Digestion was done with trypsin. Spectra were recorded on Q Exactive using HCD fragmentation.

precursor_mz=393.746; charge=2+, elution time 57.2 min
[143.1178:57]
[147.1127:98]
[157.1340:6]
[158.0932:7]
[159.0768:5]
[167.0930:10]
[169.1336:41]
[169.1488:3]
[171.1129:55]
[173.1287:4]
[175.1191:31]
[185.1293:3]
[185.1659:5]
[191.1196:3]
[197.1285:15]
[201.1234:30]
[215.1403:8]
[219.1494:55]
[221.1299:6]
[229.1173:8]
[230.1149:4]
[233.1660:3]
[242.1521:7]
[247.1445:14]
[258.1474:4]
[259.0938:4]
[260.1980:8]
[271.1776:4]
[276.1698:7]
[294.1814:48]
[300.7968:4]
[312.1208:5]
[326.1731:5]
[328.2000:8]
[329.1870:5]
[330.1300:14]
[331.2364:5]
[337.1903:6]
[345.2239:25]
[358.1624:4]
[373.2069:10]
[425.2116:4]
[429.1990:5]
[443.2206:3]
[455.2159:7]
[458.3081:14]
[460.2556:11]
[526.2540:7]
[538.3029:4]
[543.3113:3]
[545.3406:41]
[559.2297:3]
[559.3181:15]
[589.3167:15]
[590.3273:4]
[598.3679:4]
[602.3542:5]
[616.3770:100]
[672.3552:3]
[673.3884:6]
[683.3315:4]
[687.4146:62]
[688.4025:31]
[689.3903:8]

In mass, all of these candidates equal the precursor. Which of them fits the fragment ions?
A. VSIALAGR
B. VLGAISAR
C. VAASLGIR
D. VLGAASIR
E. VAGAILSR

VAASLGIR (C).

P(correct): 99%
Fragment assignments: {"143.1178": "a2", "158.0932": "y1-NH3", "159.0768": "internal AS", "171.1129": "b2", "173.1287": "internal SL-CO", "175.1191": "y1", "201.1234": "internal SL", "230.1149": "internal AAS", "242.1521": "b3", "271.1776": "y2-NH3", "328.2000": "y3-NH3", "345.2239": "y3", "458.3081": "y4", "545.3406": "y5", "598.3679": "y6-H2O", "616.3770": "y6", "687.4146": "y7"}
Probable second peptide in the scan: VPEEALK (2+), giving y1 147.1127, b2 197.1285, y2 260.1980, b3 326.1731, y3 331.2364, b4 455.2159, b5 526.2540, y5 589.3167